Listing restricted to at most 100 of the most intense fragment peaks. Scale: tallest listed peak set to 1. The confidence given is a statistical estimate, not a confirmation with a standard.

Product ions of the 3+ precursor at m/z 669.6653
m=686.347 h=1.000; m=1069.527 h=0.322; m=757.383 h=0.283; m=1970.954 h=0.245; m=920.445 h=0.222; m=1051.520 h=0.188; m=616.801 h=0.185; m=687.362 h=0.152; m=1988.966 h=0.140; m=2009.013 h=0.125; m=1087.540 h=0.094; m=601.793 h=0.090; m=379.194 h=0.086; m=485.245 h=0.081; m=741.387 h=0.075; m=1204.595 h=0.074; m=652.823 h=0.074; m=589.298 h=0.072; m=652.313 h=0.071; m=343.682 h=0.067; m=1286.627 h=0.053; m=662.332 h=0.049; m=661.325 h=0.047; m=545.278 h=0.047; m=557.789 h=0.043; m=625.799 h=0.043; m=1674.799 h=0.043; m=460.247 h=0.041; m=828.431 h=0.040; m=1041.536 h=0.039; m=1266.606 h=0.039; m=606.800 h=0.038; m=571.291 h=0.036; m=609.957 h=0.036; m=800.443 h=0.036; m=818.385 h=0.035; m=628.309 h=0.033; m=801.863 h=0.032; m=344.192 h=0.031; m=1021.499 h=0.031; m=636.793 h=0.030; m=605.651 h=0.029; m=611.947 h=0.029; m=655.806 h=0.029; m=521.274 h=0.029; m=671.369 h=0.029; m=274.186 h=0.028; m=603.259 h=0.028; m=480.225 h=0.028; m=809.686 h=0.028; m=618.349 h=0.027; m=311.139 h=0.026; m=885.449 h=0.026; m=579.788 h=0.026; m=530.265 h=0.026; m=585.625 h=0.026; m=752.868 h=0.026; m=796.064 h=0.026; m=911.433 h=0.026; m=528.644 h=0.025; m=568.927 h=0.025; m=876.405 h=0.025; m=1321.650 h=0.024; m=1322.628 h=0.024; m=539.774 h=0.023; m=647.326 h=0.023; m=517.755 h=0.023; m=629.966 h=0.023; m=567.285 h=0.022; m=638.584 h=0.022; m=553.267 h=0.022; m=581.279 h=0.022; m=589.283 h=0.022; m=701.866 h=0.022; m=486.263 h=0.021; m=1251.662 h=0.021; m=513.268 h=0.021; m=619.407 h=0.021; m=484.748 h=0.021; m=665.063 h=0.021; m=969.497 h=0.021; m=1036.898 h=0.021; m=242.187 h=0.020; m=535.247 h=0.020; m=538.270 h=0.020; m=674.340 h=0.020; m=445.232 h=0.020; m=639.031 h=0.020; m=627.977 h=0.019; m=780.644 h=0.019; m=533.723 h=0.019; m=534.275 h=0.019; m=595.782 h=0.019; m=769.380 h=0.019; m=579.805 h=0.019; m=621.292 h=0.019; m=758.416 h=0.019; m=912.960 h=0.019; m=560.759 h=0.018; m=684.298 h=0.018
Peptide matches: {"LHEFTISGTTYAPEGEVR": "secure, 99%"}
Mods: none; Molecular formula: C89H135N23O30; Calculated mass: 2005.9745 Da; Precursor error: -0.2 ppm; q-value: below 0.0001; Taxon: Bos taurus; Precursor neutral mass: 2005.974 Da
Fragment annotation: 274.186 -> y2, 460.247 -> y4, 589.298 -> y5, 686.347 -> y6, 343.682 -> y6²⁺, 757.383 -> y7, 379.194 -> y7²⁺, 920.445 -> y8, 1021.499 -> y9, 1266.606 -> y12, 628.309 -> b5, 741.387 -> b6, 828.431 -> b7, 885.449 -> b8, 1087.540 -> b10, 625.799 -> b11²⁺, 1321.650 -> b12, 661.325 -> b12²⁺, 571.291 -> y5-H2O, 553.267 -> y10-NH3²⁺, 581.279 -> y11-H2O²⁺, 484.748 -> b9-H2O²⁺, 1069.527 -> b10-H2O, 616.801 -> b11-H2O²⁺, 652.313 -> b12-H2O²⁺

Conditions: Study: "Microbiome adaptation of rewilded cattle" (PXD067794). Species: Bos taurus. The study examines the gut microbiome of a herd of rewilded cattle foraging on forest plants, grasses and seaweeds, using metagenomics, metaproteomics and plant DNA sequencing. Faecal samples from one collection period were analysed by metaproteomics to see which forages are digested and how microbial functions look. Sample details: material: feces; setting: rewilded free-ranging herd, forest and coastal foraging; extract: microbial cell protein, in-gel tryptic digest. Cleavage enzyme: trypsin. Acquired on timsTOF Pro.